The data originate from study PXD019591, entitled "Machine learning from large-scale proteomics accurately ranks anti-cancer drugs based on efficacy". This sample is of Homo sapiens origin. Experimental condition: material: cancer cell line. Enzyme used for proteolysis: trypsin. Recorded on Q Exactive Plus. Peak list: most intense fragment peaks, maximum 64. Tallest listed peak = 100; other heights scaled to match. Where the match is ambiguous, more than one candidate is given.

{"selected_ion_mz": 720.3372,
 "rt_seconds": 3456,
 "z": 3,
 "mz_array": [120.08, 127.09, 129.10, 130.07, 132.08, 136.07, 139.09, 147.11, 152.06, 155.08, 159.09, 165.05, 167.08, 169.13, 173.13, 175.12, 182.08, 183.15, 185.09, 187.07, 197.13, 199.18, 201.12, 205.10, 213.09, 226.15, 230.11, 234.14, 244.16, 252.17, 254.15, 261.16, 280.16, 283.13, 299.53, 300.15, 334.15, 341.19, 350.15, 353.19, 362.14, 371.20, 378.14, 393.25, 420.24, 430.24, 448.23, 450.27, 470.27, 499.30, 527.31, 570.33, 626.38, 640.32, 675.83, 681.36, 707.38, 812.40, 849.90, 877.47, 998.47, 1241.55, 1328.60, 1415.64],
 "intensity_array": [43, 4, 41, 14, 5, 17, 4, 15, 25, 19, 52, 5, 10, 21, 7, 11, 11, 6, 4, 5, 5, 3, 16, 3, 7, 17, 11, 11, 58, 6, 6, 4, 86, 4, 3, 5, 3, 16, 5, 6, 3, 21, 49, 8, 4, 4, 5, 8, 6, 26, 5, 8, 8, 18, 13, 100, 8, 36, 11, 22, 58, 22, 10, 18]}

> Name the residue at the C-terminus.
Lysine (K)

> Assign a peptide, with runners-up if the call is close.
S[+79.9663]PLLGPVSSGWGEMPNVHSK
Match probability: 0.99
Next best: n/a

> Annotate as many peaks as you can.
147.11 -> y1, 234.14 -> y2, 371.20 -> y3, 470.27 -> y4, 681.36 -> y6, 341.19 -> y6^2, 812.40 -> y7, 998.47 -> y9, 1241.55 -> y11, 1328.60 -> y12, 1415.64 -> y13, 378.14 -> b3, 129.10 -> y1-H2O, 353.19 -> y3-H2O, 167.08 -> b2-H3PO4, 280.16 -> b3-H3PO4, 393.25 -> b4-H3PO4, 450.27 -> b5-H3PO4, 877.47 -> b10-H3PO4, 350.15 -> a3, 127.09 -> int GP-CO, 155.08 -> int GP, 169.13 -> int PV-CO, 187.07 -> int GE, 197.13 -> int PV, 254.15 -> int GPV, 448.23 -> int PNVH, 159.09 -> imm(W)